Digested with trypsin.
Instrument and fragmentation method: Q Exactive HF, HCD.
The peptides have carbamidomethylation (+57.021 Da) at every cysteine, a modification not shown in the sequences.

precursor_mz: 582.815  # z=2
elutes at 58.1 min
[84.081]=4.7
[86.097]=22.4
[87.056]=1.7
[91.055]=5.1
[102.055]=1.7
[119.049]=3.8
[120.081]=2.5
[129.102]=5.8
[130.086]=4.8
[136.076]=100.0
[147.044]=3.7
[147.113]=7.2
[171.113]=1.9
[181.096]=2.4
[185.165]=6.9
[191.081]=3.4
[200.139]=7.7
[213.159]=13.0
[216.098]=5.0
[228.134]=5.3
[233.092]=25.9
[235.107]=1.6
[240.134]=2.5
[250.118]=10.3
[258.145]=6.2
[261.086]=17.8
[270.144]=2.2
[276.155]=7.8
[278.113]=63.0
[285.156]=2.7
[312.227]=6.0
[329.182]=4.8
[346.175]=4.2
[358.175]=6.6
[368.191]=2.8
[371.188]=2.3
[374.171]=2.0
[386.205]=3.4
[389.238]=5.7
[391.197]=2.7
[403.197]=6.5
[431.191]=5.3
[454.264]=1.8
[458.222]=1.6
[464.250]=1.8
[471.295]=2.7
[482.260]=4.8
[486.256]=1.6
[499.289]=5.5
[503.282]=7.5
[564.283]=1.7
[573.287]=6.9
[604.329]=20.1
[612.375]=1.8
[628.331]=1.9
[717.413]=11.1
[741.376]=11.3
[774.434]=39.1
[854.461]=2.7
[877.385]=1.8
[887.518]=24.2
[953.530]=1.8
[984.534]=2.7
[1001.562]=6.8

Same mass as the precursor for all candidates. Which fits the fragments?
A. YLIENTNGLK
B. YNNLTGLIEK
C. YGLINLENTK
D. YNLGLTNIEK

Candidate D. Matches among the b and y ions: 2 for A, 6 for B, 3 for C and 11 for D.

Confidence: very high, 99%
Identified fragments: 147.113 -> y1, 276.155 -> y2, 389.238 -> y3, 503.282 -> y4, 604.329 -> y5, 717.413 -> y6, 774.434 -> y7, 887.518 -> y8, 1001.562 -> y9, 278.113 -> b2, 391.197 -> b3, 129.102 -> y1-H2O, 130.086 -> y1-NH3, 258.145 -> y2-H2O, 486.256 -> y4-NH3, 984.534 -> y9-NH3, 261.086 -> b2-NH3, 374.171 -> b3-NH3, 431.191 -> b4-NH3, 250.118 -> a2, 171.113 -> internal-LG, 200.139 -> internal-NL-CO, 216.098 -> internal-TN, 228.134 -> internal-NL, 285.156 -> internal-NLG, 329.182 -> internal-LTN, 386.205 -> internal-GLTN, 458.222 -> internal-TNIE, 84.081 -> Imm-K-NH3, 86.097 -> Imm-L/I, 87.056 -> Imm-N, 102.055 -> Imm-E, 136.076 -> Imm-Y
Likely also present: VLVLPAPAEEK (2+), giving 213.159 -> b2, 312.227 -> b3, 573.287 -> y5, 741.376 -> y7, 854.461 -> y8, 953.530 -> y9